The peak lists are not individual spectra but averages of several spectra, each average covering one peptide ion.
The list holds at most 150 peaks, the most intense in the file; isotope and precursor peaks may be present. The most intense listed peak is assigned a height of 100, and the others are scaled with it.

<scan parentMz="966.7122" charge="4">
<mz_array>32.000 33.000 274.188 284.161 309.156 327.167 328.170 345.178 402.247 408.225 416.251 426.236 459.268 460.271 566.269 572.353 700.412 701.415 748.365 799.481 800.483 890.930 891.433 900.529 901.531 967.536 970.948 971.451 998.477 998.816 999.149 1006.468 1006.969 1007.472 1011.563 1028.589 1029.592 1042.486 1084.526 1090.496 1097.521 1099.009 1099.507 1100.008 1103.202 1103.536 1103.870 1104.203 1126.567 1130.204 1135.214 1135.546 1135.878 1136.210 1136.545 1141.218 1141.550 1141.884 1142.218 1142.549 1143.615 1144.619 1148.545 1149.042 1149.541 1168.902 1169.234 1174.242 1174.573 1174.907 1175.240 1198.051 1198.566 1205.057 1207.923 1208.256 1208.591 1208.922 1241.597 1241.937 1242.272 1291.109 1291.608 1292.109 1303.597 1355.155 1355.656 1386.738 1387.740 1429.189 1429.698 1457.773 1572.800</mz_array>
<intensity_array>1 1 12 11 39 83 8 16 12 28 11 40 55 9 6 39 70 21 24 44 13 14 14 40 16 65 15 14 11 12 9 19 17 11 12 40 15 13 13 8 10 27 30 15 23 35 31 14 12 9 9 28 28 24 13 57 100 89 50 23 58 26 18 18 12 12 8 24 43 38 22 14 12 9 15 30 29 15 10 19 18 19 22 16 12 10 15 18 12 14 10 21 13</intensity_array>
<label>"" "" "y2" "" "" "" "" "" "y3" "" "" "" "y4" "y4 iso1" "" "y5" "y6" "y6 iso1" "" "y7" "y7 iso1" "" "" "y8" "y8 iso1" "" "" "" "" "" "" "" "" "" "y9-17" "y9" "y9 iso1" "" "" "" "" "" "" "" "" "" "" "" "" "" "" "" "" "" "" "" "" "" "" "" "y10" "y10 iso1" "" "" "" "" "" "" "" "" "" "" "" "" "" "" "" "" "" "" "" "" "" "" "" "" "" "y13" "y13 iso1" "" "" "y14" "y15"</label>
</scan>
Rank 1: PTTVN[+0.9840]GGTVH[+79.9663]FKGEVVN[+0.9840]AAC[+57.0215]AVDAGSVDQTVQLGQVR
Match probability: 90%
Runners-up: none found
PTMs: deamidation on N5, phosphorylation on H10, deamidation on N17 and carbamidomethylation on C20 | Elemental formula: C160H260N47O60PS | Bond coverage: 12 of 36

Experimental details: Biological source: Escherichia coli. Fragmentation mode: HCD.